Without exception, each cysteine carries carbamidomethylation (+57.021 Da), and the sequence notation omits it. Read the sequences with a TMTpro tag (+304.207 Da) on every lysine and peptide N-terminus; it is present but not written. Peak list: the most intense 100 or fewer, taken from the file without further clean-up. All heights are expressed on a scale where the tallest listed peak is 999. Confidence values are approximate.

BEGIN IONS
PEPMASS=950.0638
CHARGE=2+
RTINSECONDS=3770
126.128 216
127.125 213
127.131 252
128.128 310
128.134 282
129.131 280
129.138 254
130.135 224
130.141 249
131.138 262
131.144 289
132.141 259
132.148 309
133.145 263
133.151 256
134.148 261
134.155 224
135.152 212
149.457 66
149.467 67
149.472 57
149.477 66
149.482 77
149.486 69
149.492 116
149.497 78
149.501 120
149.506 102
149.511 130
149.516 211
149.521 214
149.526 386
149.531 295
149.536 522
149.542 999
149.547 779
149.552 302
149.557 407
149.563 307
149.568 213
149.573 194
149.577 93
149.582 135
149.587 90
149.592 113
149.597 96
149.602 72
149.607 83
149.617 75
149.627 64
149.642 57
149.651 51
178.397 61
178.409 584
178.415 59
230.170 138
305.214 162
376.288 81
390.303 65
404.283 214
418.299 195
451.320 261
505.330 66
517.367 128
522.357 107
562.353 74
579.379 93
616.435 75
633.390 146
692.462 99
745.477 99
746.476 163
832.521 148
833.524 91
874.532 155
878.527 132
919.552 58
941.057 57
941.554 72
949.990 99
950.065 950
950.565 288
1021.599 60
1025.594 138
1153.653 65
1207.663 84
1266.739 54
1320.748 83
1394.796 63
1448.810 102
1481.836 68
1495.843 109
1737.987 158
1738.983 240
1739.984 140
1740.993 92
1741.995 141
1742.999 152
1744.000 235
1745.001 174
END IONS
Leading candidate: VTGALQFGELQK [99%]
PTMs: only the fixed ones
Backbone bonds with an ion: 10 of 11
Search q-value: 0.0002
Organism: Homo sapiens
Peak assignments: 126.13 reporter; 127.13 reporter; 127.13 reporter; 128.13 reporter; 128.13 reporter; 129.13 reporter; 129.14 reporter; 130.14 reporter; 130.14 reporter; 131.14 reporter; 131.14 reporter; 132.14 reporter; 132.15 reporter; 133.15 reporter; 133.15 reporter; 134.15 reporter; 134.16 reporter; 135.15 reporter; 305.21 whole tag; 376.29 a1; 404.28 b1; 451.32 y1; 505.33 b2; 562.35 b3; 579.38 y2; 633.39 b4; 692.46 y3; 746.48 b5; 874.53 b6; 878.53 y5; 941.06 parent-H2O^2; 941.55 parent-NH3^2; 950.07 parent^2; 950.57 parent^2+i; 1021.60 b7; 1025.59 y6; 1153.65 y7; 1207.66 b9; 1266.74 y8; 1320.75 b10; 1394.80 y10; 1448.81 b11; 1495.84 y11

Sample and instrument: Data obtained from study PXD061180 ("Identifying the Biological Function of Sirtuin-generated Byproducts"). The sample derives from Homo sapiens. Sample details: strain: HCT116; material: cell lysate; extract: soluble fraction after 48-58 °C heat gradient; multiplexed treatments: water control, O-acetyl-ADP-ribose, ADP-ribose, nicotinamide, NAD, AMP (1 mM each). Peptides were produced with trypsin as the protease. Note that the data were acquired on Orbitrap Fusion Lumos with HCD fragmentation.